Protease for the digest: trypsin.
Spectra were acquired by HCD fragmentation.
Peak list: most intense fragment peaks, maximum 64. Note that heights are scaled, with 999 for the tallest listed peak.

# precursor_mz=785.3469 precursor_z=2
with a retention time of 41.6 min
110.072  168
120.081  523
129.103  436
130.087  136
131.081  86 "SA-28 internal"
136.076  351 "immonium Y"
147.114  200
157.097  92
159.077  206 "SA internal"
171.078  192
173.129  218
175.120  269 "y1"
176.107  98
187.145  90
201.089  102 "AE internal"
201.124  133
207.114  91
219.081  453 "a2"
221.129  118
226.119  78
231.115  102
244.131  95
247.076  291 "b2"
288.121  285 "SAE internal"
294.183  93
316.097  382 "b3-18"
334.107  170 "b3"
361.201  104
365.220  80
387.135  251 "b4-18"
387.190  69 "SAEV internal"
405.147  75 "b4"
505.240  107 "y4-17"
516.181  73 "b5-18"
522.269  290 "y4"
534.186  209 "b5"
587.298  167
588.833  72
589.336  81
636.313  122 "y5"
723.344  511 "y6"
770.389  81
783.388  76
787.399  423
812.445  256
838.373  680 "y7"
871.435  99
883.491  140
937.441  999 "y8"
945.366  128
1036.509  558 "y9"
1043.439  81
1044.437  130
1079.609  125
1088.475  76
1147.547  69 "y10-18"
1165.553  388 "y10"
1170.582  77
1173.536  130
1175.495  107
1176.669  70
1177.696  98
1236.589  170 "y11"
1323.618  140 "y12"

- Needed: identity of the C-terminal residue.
  That is arginine (R).

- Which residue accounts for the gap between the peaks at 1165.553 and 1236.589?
  The observed gap, 71.036, agrees with the residue mass of alanine (A), 71.037.

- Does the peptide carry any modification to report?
  None to report.

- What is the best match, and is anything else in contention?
  DMSAEVVDSNPYSR [99%]

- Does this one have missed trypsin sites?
  Zero missed sites.